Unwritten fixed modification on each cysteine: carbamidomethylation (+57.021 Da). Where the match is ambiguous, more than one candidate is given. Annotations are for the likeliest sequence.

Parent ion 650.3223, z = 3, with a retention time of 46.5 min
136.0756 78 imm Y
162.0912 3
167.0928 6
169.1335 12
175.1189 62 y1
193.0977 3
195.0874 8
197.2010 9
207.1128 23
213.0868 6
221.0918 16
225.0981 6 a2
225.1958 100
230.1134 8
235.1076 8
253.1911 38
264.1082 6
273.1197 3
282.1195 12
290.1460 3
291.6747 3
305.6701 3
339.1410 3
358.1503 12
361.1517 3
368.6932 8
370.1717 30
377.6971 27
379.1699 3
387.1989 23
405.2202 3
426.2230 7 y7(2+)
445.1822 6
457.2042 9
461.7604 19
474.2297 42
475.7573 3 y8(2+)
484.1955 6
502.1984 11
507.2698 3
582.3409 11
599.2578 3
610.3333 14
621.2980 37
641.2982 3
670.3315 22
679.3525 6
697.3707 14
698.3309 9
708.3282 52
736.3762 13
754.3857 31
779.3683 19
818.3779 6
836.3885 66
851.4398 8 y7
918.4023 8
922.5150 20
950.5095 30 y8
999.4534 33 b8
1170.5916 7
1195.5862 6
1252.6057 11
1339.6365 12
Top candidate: DHLFQQETVVTSEPYR - 0.75
Measured neutral mass: 1947.945 Da

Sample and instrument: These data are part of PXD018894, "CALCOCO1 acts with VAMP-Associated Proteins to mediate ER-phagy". Taxonomy: Homo sapiens. Experimental condition: strain: Flp-In T-REx HEK293; material: cell lysate; genotype: stable expression of EGFP-CALCOCO1; treatment: bait: EGFP-CALCOCO1; extract: GFP immunoprecipitate. Proteolysis was carried out with trypsin. Instrument: Q Exactive; fragmentation: HCD.